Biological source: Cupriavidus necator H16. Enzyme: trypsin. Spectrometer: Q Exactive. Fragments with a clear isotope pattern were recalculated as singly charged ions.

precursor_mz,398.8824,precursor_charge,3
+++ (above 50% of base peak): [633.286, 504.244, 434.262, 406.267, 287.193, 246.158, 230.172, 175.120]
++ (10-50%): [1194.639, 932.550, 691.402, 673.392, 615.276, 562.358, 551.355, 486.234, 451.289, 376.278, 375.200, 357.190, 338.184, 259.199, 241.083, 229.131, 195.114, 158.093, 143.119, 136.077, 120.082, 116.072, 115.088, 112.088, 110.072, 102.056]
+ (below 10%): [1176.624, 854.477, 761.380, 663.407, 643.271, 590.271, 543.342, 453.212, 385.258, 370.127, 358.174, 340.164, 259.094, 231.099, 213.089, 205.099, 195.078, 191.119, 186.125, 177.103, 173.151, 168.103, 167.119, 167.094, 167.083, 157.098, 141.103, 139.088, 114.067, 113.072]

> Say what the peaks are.
y1 = 175.120, y2 = 246.158, y3 = 375.200, y4 = 504.244, y5 = 633.286, b2 = 205.099, b3 = 562.358, b4 = 691.402, y1-NH3 = 158.093, y2-NH3 = 229.131, y3-H2O = 357.190, y3-NH3 = 358.174, y4-H2O = 486.234, y5-H2O = 615.276, b4-H2O = 673.392, a2 = 177.103, a4 = 663.407, parent = 1194.639, EE-CO internal = 231.099, EE-H2O internal = 241.083, EE internal = 259.094, immonium E = 102.056, immonium R-NH3 = 112.088, immonium F = 120.082, whole tag = 230.172

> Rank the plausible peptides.
GFK[+229.1629]EEEAR
Estimated probability: 99%

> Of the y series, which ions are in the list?
y1, y2, y3, y4 and y5.

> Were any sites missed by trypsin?
1 left uncut: after K3.

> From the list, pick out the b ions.
b2, b3 and b4.

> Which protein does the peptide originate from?
Serine hydroxymethyltransferase (glyA, Q0K7W0), residues 371 to 378.